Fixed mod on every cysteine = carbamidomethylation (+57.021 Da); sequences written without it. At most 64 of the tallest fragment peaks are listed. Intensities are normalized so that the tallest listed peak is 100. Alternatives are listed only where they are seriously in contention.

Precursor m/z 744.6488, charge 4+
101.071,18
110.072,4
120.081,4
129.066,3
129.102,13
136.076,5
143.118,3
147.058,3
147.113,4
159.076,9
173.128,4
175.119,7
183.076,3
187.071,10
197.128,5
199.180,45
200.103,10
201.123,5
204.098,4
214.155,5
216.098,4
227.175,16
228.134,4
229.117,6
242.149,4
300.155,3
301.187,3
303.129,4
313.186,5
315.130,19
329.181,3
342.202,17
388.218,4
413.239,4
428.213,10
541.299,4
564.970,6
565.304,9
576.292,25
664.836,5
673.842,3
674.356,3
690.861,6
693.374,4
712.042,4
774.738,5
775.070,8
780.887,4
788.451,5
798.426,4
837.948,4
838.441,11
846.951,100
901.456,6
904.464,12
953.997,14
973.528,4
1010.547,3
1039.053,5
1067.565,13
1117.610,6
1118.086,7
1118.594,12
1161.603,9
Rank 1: LLDAQLSTGGIVDPSKSHRVPLDVACAR, 0.99
Mass error: +0.1 ppm | Intensity explained: 85% | Taxon: Homo sapiens
Marked peaks: [(101.071, "Q immonium"), (110.072, "H immonium"), (159.076, "TG internal"), (173.128, "LS-CO internal"), (175.119, "y1"), (187.071, "DA internal"), (197.128, "VP internal"), (199.180, "a2"), (200.103, "AQ internal"), (201.123, "LS internal"), (214.155, "QL-CO internal"), (216.098, "TGG internal"), (227.175, "b2"), (228.134, "GGI internal"), (229.117, "LD internal"), (242.149, "QL internal"), (300.155, "LDA internal"), (303.129, "STGG internal"), (313.186, "AQL internal"), (315.130, "DAQ internal"), (329.181, "QLS internal"), (342.202, "b3"), (413.239, "b4"), (428.213, "LDAQ internal"), (541.299, "b5"), (564.970, "y15³⁺"), (565.304, "y15³⁺ isotope"), (576.292, "y5"), (690.861, "y12²⁺"), (693.374, "PSKSHR internal"), (712.042, "y20³⁺"), (774.738, "y22³⁺"), (775.070, "y22³⁺ isotope"), (837.948, "y15-H2O²⁺"), (838.441, "y15-NH3²⁺"), (846.951, "y15²⁺"), (901.456, "y8"), (904.464, "y16²⁺"), (953.997, "y17²⁺"), (1010.547, "y18²⁺"), (1039.053, "y19²⁺"), (1067.565, "y20²⁺"), (1118.086, "y21²⁺"), (1118.594, "y21²⁺ isotope"), (1161.603, "y22²⁺")]

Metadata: Biological source: Homo sapiens. Experimental condition: material: peripheral blood mononuclear cells; treatment: inflammatory stimulation plus dexamethasone; extract: nuclear proteins; method: Q Exactive LC-MS/MS. Cleaved with trypsin. Fragmentation technique: HCD.